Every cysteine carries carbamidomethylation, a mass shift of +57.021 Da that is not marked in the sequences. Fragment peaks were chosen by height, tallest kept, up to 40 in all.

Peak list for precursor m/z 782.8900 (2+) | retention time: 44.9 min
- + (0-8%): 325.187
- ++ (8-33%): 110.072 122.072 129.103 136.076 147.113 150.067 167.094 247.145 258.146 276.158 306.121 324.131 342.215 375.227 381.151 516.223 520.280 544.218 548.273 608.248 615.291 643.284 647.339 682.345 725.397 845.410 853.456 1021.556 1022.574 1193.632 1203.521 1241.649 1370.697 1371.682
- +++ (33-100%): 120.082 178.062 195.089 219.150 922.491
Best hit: GHEGYVPSSYLVEK (0.99)
Species: Homo sapiens | Neutral mass: 1563.765 Da | Stretches of unproven order: G1-H2, P7-L11
Fragment matches:
147.113  y(1)
276.158  y(2)
375.227  y(3)
922.491  y(8)
1021.556  y(9)
1241.649  y(11)
1370.697  y(12)
195.089  b(2)
324.131  b(3)
381.151  b(4)
544.218  b(5)
643.284  b(6)
129.103  y(1)-18
258.146  y(2)-18
306.121  b(3)-18
167.094  a(2)
516.223  a(5)
615.291  a(6)
548.273  int PSSYL
647.339  int PSSYLV
110.072  imm(H)
136.076  imm(Y)

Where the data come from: Taxonomy: Homo sapiens. Ions fragmented via HCD.